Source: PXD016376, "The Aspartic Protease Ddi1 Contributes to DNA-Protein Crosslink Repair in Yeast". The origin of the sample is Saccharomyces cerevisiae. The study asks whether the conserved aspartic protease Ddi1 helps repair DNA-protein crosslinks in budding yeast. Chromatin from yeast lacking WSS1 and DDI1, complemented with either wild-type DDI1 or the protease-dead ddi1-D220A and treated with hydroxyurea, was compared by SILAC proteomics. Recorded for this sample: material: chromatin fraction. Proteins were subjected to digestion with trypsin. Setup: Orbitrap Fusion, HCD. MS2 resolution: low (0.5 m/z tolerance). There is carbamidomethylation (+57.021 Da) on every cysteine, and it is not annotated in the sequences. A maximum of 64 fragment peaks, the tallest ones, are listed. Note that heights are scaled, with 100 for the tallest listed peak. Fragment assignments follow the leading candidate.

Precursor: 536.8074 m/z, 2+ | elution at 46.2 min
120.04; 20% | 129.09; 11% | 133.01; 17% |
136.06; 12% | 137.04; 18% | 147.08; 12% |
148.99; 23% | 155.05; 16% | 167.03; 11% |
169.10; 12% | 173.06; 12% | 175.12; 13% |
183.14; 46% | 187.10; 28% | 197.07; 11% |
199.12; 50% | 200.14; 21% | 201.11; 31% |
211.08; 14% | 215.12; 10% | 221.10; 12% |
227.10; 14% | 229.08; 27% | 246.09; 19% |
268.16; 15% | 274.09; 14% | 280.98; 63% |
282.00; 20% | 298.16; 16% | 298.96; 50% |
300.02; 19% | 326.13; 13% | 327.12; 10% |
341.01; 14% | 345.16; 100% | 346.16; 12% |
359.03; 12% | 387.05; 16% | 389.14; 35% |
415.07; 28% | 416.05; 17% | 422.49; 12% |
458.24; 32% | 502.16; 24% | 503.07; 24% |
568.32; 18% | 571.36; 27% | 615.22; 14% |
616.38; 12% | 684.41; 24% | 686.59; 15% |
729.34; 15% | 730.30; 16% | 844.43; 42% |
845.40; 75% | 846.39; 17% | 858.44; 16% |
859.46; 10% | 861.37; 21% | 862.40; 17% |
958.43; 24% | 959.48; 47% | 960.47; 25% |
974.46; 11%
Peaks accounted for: 129.09 -> y1-H2O; 147.08 -> y1; 201.11 -> a2; 211.08 -> b2-H2O; 229.08 -> b2; 345.16 -> y3; 389.14 -> b3; 458.24 -> y4; 502.16 -> b4; 571.36 -> y5; 615.22 -> b5; 684.41 -> y6; 844.43 -> y7; 959.48 -> y8; 960.47 -> y8 M+1
Interpretation: IDCLIIPTK
Confidence: high
Not ruled out: none found
Modifications: only the fixed ones | Elemental formula: C48H85N11O14S | Calculated mass: 1071.5998 Da | Share of listed intensity explained: 32% | Backbone bonds with an ion: 7 of 8 | From protein: Nuclear migration protein NUM1 (NUM1, Q00402) | Organism: Saccharomyces cerevisiae | Measured neutral mass: 1071.600 Da | Stretches of unproven order: P7-T8